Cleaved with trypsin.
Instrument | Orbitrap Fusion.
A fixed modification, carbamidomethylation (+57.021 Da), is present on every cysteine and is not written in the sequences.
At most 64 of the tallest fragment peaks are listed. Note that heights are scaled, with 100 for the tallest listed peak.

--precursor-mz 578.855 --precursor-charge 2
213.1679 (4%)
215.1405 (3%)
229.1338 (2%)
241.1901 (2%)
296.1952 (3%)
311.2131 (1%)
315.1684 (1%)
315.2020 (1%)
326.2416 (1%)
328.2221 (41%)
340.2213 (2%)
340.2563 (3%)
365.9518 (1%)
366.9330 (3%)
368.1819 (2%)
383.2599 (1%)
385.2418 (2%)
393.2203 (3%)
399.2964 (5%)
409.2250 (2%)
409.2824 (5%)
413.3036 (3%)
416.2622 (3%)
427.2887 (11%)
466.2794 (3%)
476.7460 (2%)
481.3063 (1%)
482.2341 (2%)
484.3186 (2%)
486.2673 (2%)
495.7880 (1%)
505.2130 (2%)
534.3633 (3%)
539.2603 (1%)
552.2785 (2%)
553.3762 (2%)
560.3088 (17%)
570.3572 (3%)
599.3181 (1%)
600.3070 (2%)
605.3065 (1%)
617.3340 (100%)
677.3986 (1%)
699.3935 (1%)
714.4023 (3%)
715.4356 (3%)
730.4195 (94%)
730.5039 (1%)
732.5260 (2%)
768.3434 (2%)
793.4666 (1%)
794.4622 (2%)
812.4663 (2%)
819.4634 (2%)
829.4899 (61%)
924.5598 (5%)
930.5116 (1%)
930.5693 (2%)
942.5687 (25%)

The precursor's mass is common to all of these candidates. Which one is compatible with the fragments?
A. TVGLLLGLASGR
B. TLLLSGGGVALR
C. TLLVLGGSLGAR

Select C (TLLVLGGSLGAR). Ion matches (b and y): 2 for A, 5 for B and 9 for C.

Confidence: firm
Peak annotations:
- 416.2622: y(4)
- 560.3088: y(6)
- 617.3340: y(7)
- 730.4195: y(8)
- 829.4899: y(9)
- 942.5687: y(10)
- 215.1405: b(2)
- 328.2221: b(3)
- 427.2887: b(4)
- 229.1338: y(2)-17
- 486.2673: y(5)-17
- 599.3181: y(7)-18
- 600.3070: y(7)-17
- 812.4663: y(9)-17
- 924.5598: y(10)-18
- 409.2824: b(4)-18
- 399.2964: a(4)
- 326.2416: int LLV